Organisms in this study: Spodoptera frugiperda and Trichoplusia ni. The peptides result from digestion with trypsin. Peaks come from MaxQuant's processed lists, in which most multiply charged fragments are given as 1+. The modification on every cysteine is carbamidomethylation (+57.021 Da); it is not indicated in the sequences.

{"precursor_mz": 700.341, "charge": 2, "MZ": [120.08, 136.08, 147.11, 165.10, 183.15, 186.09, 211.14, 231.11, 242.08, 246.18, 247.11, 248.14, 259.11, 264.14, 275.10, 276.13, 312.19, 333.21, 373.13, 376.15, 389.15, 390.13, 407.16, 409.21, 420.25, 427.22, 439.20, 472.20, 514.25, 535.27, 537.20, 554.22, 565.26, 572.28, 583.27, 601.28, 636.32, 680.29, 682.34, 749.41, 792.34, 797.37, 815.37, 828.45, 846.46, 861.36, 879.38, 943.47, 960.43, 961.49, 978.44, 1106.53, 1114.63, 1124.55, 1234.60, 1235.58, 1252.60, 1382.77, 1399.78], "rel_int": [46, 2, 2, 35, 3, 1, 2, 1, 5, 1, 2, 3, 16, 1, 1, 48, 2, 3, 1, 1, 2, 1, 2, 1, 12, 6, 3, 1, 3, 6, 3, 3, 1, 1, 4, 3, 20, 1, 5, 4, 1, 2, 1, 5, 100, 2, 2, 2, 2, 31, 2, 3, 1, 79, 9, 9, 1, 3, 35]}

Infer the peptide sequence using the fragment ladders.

Precursor: m/z 700.341; charge: 2+; neutral mass: 1398.667 Da.

The y-ion series, read from the C-terminus, with a start of 19.018 (water plus a proton):
y1 147.11: +128.09 = K
y2 246.18: +99.07 = V
y3 333.21: +87.03 = S
y4 420.25: +87.04 = S
y5 535.27: +115.02 = D
y6 636.32: +101.05 = T
y7 749.41: +113.09 = L/I
y8 846.46: +97.05 = P
y9 961.49: +115.03 = D
y10 1124.55: +163.06 = Y
y11 1252.60: +128.05 = Q
The last y ion falls 147.07 short of MH+, which corresponds to F

Start at 1.007 (a proton) and follow the b series from the N-terminus:
b2 276.13: +275.12 = a gap, perhaps F + Q, or K + M(+15.99)
b3 439.20: +163.07 = Y
b4 554.22: +115.02 = D

The peptide in the match is FQYDPITDSSVK, at 1398.667 Da by calculation. The ladders do not distinguish L from I.

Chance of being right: 99%
Labelled peaks: 147.11 y_1, 246.18 y_2, 333.21 y_3, 420.25 y_4, 535.27 y_5, 636.32 y_6, 749.41 y_7, 846.46 y_8, 961.49 y_9, 1124.55 y_10, 1252.60 y_11, 276.13 b_2, 439.20 b_3, 554.22 b_4, 828.45 y_8-H2O, 943.47 y_9-H2O, 1106.53 y_10-H2O, 1234.60 y_11-H2O, 259.11 b_2-NH3, 537.20 b_4-NH3, 248.14 a_2, 183.15 int(PI-CO), 211.14 int(PI), 312.19 int(PIT), 376.15 int(YDP), 407.16 int(QYD), 427.22 int(DPIT), 514.25 int(PITDS), 601.28 int(PITDSS), 120.08 immonium F, 136.08 immonium Y